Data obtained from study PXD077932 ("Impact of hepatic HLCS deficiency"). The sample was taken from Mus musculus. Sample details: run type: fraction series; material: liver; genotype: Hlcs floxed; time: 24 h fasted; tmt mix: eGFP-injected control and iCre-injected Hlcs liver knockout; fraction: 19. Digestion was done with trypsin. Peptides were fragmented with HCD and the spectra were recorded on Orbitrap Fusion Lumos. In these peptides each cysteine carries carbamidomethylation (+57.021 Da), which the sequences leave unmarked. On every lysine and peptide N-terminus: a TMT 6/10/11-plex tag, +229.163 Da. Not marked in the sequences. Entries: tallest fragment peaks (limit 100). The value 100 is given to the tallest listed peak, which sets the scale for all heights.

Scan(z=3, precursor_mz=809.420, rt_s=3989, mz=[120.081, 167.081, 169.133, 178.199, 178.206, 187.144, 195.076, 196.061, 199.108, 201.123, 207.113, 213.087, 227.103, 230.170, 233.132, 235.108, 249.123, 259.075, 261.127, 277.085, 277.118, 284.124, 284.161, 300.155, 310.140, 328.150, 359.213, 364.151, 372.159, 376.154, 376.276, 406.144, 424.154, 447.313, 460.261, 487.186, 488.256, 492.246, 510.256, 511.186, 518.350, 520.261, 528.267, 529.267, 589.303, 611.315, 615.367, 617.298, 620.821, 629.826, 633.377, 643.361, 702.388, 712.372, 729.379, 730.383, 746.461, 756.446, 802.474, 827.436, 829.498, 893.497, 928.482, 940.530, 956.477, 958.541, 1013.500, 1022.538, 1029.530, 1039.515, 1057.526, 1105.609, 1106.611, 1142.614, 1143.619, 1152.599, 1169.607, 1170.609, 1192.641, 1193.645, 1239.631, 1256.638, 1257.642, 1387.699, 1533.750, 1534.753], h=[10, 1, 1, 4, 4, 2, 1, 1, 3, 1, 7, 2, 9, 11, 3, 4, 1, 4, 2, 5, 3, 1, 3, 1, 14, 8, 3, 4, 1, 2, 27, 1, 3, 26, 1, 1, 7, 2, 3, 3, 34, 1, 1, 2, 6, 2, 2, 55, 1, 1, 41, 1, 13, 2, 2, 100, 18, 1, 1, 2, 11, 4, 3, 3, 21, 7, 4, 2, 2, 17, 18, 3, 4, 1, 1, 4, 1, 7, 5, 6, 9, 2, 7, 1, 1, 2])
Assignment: EEEIPETISFEM[+15.9949]LDAAK - 99%
Bonds covered: 16 of 16; Precursor neutral mass: 2425.238 Da; Stretches of unproven order: none
Peaks accounted for:
- 120.081: imm. F
- 199.108: internal-PE-CO
- 201.123: internal-IS
- 207.113: internal-SF-CO
- 227.103: internal-PE
- 230.170: tag ion
- 233.132: internal-M[+15.9949]L-CO
- 235.108: internal-SF
- 249.123: internal-FE-CO
- 259.075: internal-EM[+15.9949]-H2O
- 261.127: internal-M[+15.9949]L
- 277.085: internal-EM[+15.9949]
- 277.118: internal-FE
- 300.155: internal-LDA
- 310.140: internal-PET-H2O
- 328.150: internal-PET
- 359.213: b1+
- 364.151: internal-SFE
- 376.154: internal-M[+15.9949]LD
- 376.276: y1+
- 406.144: internal-FEM[+15.9949]-H2O
- 424.154: internal-FEM[+15.9949]
- 447.313: y2+
- 460.261: a2+
- 488.256: b2+
- 511.186: internal-SFEM[+15.9949]
- 518.350: y3+
- 528.267: internal-PETIS
- 589.303: a3+
- 615.367: y4-H2O+
- 617.298: b3+
- 633.377: y4+
- 702.388: a4+
- 712.372: b4-H2O+
- 730.383: b4+
- 746.461: y5+
- 827.436: b5+
- 829.498: y6-CH4SO+
- 893.497: y6+
- 928.482: a6+
- 956.477: b6+
- 958.541: y7-CH4SO+
- 1022.538: y7+
- 1029.530: a7+
- 1039.515: b7-H2O+
- 1057.526: b7+
- 1105.609: y8-CH4SO+
- 1106.611: y8-CH4SO+ isotope
- 1142.614: a8+
- 1143.619: a8+ isotope
- 1152.599: b8-H2O+
- 1169.607: y8+
- 1170.609: b8+
- 1192.641: y9-CH4SO+
- 1193.645: y9-CH4SO+ isotope
- 1239.631: b9-H2O+
- 1256.638: y9+
- 1257.642: b9+
- 1533.750: b11+
- 1534.753: b11+ isotope